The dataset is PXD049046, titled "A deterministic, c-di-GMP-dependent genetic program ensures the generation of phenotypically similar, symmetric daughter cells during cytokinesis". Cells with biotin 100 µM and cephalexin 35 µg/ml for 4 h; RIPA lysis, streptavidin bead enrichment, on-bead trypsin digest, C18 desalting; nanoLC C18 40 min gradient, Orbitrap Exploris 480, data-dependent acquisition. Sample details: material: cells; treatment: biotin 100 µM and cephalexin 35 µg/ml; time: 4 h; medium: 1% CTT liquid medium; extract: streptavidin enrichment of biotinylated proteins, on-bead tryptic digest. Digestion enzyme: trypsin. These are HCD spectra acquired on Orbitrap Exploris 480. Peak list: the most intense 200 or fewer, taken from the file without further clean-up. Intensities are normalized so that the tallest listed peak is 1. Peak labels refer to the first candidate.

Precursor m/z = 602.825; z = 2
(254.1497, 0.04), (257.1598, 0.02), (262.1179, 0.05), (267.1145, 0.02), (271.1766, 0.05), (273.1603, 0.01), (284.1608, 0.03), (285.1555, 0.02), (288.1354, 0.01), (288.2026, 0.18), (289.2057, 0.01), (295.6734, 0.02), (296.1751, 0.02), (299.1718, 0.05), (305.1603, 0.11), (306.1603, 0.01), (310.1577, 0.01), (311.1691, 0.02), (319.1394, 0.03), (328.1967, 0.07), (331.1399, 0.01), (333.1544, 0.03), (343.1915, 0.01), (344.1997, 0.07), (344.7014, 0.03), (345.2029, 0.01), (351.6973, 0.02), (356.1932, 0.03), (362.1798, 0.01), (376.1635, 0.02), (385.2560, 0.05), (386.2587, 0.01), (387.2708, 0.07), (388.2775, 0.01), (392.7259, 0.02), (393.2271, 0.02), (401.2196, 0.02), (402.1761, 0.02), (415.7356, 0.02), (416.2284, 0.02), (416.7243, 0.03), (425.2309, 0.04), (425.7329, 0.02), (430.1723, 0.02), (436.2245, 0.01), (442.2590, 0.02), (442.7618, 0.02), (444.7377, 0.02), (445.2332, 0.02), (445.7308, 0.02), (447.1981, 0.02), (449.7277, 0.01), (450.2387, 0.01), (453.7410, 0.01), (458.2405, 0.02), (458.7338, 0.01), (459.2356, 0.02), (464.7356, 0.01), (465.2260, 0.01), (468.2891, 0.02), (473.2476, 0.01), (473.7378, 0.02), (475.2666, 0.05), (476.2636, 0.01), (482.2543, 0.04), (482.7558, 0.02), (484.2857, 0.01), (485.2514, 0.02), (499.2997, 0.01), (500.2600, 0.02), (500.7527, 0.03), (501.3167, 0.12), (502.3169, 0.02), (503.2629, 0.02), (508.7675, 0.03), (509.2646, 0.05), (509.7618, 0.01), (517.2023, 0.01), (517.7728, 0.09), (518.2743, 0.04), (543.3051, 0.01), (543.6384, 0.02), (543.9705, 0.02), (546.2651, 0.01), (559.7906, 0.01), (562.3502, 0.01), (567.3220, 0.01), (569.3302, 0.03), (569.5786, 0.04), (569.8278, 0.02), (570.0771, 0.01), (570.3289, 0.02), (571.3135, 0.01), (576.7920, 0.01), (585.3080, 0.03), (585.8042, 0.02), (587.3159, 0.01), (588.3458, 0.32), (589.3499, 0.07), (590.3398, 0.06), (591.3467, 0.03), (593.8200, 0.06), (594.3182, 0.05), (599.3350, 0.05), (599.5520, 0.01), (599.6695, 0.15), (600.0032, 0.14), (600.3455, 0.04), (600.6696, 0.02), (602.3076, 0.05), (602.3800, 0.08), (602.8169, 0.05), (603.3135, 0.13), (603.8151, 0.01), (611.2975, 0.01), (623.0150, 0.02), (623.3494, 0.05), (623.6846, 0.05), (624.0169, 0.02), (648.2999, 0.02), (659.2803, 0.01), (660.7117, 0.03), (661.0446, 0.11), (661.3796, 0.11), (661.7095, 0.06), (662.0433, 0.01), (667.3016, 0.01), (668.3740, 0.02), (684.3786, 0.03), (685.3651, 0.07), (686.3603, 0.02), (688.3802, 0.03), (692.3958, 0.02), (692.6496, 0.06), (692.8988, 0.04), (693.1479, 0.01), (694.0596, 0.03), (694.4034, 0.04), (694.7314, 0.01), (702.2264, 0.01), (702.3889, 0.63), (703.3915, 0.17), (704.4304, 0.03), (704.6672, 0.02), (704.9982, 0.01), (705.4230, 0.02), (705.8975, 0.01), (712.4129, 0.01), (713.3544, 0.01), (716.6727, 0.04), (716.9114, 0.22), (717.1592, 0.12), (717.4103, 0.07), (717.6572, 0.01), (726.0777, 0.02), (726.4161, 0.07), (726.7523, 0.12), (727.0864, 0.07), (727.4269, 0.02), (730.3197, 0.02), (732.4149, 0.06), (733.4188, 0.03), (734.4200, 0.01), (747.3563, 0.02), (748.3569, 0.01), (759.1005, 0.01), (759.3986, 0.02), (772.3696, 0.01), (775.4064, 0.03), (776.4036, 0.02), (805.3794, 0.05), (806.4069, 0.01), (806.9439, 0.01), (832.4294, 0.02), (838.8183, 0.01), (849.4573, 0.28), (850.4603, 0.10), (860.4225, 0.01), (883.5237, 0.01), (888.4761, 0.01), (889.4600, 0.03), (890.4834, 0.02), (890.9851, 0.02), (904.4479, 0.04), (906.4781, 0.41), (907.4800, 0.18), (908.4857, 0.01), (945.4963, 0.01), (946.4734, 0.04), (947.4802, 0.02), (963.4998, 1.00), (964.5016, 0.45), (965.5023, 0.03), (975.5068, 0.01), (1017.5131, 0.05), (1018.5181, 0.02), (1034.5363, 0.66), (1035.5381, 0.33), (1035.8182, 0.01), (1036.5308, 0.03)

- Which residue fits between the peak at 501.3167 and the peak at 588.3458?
  Here the gap is 87.0291, a match for serine (S) with its residue mass of 87.0320.

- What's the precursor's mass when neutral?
  It is 1203.635 Da, since (m/z − 1.00728) × 2 gives that value.

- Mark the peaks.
    288.2026 y2
  387.2708 y3
  501.3167 y4
  588.3458 y5
  702.3889 y6
  351.6973 y6²⁺
  849.4573 y7
  425.2309 y7²⁺
  906.4781 y8
  453.7410 y8²⁺
  963.4998 y9
  482.2543 y9²⁺
  1034.5363 y10
  517.7728 y10²⁺
  299.1718 b4
  356.1932 b5
  503.2629 b6
  271.1766 y2-NH3
  484.2857 y4-NH3
  571.3135 y5-NH3
  684.3786 y6-H2O
  685.3651 y6-NH3
  832.4294 y7-NH3
  416.2284 y7-H2O²⁺
  888.4761 y8-H2O
  889.4600 y8-NH3
  444.7377 y8-H2O²⁺
  445.2332 y8-NH3²⁺
  945.4963 y9-H2O
  946.4734 y9-NH3
  473.2476 y9-H2O²⁺
  473.7378 y9-NH3²⁺
  1017.5131 y10-NH3
  508.7675 y10-H2O²⁺
  485.2514 b6-H2O
  328.1967 a5
  475.2666 a6
  593.8200 parent-H2O²⁺
  262.1179 FN internal
  319.1394 GFN internal
  333.1544 AGGF internal
  376.1635 GGFN internal
  289.2057 y2 13C
  388.2775 y3 13C
  425.7329 y7²⁺ 13C
  445.7308 y8-NH3²⁺ 13C
  482.7558 y9²⁺ 13C
  502.3169 y4 13C
  518.2743 y10²⁺ 13C
  589.3499 y5 13C
  594.3182 parent-H2O²⁺ 13C
  703.3915 y6 13C
  850.4603 y7 13C
  907.4800 y8 13C
  908.4857 y8 13C2
  947.4802 y9-NH3 13C
  964.5016 y9 13C
  965.5023 y9 13C2
  1018.5181 y10-NH3 13C
  1035.5381 y10 13C

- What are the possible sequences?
  GLAGGFNSNVIR (confident)

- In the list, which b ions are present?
  b4, b5 and b6.

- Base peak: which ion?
  Ion y9 is the peak at m/z 963.4998: the last 9 residues (GGFNSNVIR), charge 1+.

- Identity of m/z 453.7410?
  The ion y8²⁺ gives the peak at m/z 453.7410; it corresponds to the last 8 residues (GFNSNVIR), charge 2+.

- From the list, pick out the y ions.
  y2, y3, y4, y5, y6, y7, y8, y9 and y10.